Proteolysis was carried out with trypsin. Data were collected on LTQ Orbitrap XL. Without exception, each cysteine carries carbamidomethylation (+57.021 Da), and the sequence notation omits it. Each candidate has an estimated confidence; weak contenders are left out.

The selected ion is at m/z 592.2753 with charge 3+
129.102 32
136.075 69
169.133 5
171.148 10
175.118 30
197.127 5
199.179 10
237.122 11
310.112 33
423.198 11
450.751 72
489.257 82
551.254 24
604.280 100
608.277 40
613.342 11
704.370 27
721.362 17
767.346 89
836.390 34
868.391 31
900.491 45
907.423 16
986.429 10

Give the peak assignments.
175.118 (y1 +R), 489.257 (y3 +WQ), 604.280 (y4 +D), 767.346 (y5 +Y), 868.391 (y6 +T), 310.112 (b3 +DGH), 423.198 (b4 +L), 551.254 (b5 +Q), 608.277 (b6 +G), 721.362 (b7 +L), 836.390 (b8 +D), 907.423 (b9 +A), 136.075 (imm. Y)

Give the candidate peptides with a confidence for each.
DGHLQGLDATYDWQR
Estimated confidence: 99%

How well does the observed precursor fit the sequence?
Calc. m/z 592.2763, error -1.7 ppm.

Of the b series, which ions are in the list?
b3, b4, b5, b6, b7, b8 and b9.

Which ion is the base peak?
Ion: y4. m/z: 604.280. Corresponds to the last 4 residues (DWQR), charge 1+.